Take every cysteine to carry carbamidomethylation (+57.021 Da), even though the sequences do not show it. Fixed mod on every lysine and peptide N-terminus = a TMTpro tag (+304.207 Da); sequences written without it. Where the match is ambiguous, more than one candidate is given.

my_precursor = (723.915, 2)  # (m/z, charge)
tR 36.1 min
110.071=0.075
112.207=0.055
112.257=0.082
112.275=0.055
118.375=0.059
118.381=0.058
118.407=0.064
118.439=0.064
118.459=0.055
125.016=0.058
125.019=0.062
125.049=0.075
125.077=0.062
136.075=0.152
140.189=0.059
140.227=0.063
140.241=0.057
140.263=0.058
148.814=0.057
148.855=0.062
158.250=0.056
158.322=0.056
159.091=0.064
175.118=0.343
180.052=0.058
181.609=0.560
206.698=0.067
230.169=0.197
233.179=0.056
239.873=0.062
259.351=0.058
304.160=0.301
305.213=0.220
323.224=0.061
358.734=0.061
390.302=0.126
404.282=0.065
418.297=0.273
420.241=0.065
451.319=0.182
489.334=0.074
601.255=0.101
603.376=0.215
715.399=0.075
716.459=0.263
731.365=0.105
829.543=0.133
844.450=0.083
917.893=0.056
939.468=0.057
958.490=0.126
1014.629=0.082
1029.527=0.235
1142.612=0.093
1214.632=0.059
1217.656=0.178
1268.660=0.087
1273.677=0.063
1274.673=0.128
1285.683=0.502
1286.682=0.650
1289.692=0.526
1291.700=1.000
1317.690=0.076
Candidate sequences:
* LANLINAEER, probability 99%
Modifications: only the fixed ones
Explained intensity: 30%
Cleavages seen: 8 of 9
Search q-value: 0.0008
Residues the ladder does not order: N6-A7
Peak assignments: {"y1": 175.118, "y2": 304.160, "y6": 731.365, "y7": 844.450, "y8": 958.490, "y9": 1029.527, "b1": 418.297, "b2": 489.334, "b3": 603.376, "b4": 716.459, "b5": 829.543, "b7": 1014.629, "y5-NH3": 601.255, "a1": 390.302, "precursor-NH3^2": 715.399, "tag ion": 305.213}

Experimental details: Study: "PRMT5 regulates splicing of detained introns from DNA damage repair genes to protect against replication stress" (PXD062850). Origin (species): Homo sapiens. Sample details: material: Merkel cell carcinoma cells. Proteins were proteolysed with trypsin. Spectra were recorded on Orbitrap Eclipse using HCD fragmentation.